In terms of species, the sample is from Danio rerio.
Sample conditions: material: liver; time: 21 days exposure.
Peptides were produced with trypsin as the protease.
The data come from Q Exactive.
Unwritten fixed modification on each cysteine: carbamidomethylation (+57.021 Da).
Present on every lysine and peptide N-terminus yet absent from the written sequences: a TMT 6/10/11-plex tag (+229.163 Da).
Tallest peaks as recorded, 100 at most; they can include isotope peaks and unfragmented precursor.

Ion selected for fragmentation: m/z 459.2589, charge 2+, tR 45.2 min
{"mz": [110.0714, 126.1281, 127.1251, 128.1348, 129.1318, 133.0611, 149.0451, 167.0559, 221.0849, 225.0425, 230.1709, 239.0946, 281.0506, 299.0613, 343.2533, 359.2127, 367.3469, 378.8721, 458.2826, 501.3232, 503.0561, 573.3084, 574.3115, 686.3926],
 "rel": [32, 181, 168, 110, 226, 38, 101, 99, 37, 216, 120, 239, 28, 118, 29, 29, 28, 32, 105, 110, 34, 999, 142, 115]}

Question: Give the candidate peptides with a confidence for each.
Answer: {"IDDLVGG": "strong, 90%"}

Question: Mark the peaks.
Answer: 133.06 = y2, 343.25 = b1, 573.31 = b3, 686.39 = b4, 230.17 = cleaved tag, 126.13 = reporter ion, 127.13 = reporter ion, 128.13 = reporter ion, 129.13 = reporter ion, 574.31 = b3+i